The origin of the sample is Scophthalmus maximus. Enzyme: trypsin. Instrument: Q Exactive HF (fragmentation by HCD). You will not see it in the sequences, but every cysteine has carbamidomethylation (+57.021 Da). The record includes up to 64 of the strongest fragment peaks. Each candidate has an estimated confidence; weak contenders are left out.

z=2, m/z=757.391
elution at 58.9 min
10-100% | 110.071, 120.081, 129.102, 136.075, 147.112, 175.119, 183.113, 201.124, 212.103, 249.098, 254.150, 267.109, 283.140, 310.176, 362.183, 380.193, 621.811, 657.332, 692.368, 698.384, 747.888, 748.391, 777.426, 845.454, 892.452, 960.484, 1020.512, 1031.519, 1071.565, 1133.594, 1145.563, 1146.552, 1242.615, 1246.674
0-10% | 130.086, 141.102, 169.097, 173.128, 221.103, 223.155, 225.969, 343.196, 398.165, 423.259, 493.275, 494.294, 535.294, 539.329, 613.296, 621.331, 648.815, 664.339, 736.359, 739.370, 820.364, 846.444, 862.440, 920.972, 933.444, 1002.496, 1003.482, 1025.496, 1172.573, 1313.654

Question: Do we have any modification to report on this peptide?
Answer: The answer is no.

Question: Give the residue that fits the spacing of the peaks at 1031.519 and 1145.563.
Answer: The spacing comes out at 114.044. That corresponds to asparagine (N), residue mass 114.043.

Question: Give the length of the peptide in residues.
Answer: 14 amino acid residues.

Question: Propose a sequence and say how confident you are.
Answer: LSAPNADFGFALYK - 0.99

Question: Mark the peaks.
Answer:
y11^2 621.811
y11 1242.615
y8 960.484
y10 1145.563
y9 1031.519
b2-18 183.113
y7 845.454
PN internal 212.103
y12^2 657.332
b3-18 254.150
immonium Y 136.075
y6 698.384
precursor-18^2 748.391
immonium F 120.081
y2 310.176
y1-18 129.102
y1 147.112
b2 201.124
APN internal 283.140
y11-17^2 613.296
PNAD internal 398.165
a2 173.128
y4 494.294
y1-17 130.086
y12-17^2 648.815
y12 1313.654
AP-28 internal 141.102
y3 423.259
AP internal 169.097

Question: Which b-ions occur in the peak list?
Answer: b2.